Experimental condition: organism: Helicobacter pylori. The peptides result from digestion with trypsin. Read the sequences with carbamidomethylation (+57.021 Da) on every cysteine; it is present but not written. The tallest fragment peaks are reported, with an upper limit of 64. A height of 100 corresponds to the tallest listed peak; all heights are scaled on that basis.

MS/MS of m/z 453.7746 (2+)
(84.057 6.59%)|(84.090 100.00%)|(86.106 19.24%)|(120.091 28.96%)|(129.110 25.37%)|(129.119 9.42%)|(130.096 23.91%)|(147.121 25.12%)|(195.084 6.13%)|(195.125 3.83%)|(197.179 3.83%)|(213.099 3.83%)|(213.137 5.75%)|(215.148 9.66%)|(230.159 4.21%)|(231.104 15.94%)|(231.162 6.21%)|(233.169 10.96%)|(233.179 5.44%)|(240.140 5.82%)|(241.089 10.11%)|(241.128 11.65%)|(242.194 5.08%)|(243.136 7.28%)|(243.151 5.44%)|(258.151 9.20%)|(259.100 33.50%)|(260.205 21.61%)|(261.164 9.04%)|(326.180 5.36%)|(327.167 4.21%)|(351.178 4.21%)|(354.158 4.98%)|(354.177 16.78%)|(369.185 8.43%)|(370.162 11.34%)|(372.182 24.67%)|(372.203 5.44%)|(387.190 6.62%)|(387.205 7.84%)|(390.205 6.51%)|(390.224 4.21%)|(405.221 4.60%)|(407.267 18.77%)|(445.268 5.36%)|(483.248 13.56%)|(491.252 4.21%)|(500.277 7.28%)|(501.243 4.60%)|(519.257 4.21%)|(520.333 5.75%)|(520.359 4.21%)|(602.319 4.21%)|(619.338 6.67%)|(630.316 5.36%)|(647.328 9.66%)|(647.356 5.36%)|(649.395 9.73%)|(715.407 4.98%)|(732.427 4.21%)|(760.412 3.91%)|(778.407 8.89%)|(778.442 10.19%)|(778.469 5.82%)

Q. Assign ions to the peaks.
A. 260.205: y2 | 407.267: y3 | 520.359: y4 | 649.395: y5 | 778.442: y6 | 258.151: b2 | 387.190: b3 | 500.277: b4 | 647.328: b5 | 760.412: b6 | 390.224: y3-NH3 | 240.140: b2-H2O | 241.128: b2-NH3 | 369.185: b3-H2O | 370.162: b3-NH3 | 483.248: b4-NH3 | 630.316: b5-NH3 | 372.203: b6-NH3^2 | 230.159: a2 | 732.427: a6 | 445.268: prec-NH3^2 | 372.182: int(EEL) | 390.205: int(ELF) | 519.257: int(EELF)

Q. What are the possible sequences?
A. KEELFLK
Conf.: 0.99